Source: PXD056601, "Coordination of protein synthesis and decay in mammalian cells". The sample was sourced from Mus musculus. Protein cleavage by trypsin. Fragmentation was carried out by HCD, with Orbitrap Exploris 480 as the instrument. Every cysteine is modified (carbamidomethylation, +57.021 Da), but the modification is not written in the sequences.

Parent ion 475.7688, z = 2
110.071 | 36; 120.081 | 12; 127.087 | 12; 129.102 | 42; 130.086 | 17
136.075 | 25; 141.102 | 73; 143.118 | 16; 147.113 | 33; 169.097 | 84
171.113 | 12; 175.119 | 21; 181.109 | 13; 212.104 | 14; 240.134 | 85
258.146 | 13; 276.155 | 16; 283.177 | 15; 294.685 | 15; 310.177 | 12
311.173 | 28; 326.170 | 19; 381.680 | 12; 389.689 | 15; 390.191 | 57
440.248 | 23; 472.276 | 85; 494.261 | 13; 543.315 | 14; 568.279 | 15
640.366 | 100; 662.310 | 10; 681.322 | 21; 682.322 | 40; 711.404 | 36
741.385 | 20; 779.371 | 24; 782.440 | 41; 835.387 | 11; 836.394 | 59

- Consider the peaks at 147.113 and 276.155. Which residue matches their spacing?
  The residue matching the gap of 129.042 is glutamate (E), residue mass 129.043.

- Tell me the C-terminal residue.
  The residue is lysine (K).

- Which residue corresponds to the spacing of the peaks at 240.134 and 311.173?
  With a residue mass of 71.037, alanine (A) matches the gap of 71.039.

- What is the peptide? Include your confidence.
  APAAPAPVEK (confident)

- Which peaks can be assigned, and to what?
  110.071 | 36 unassigned; 120.081 | 12 unassigned; 127.087 | 12 unassigned; 129.102 | 42 y1-H2O; 130.086 | 17 y1-NH3
136.075 | 25 unassigned; 141.102 | 73 a2; 143.118 | 16 unassigned; 147.113 | 33 y1; 169.097 | 84 b2
171.113 | 12 unassigned; 175.119 | 21 unassigned; 181.109 | 13 unassigned; 212.104 | 14 unassigned; 240.134 | 85 b3
258.146 | 13 y2-H2O; 276.155 | 16 y2; 283.177 | 15 a4; 294.685 | 15 unassigned; 310.177 | 12 unassigned
311.173 | 28 b4; 326.170 | 19 int. PVE; 381.680 | 12 unassigned; 389.689 | 15 unassigned; 390.191 | 57 unassigned
440.248 | 23 y9++; 472.276 | 85 y4; 494.261 | 13 int. PAPVE; 543.315 | 14 y5; 568.279 | 15 unassigned
640.366 | 100 y6; 662.310 | 10 unassigned; 681.322 | 21 unassigned; 682.322 | 40 unassigned; 711.404 | 36 y7
741.385 | 20 unassigned; 779.371 | 24 unassigned; 782.440 | 41 y8; 835.387 | 11 unassigned; 836.394 | 59 unassigned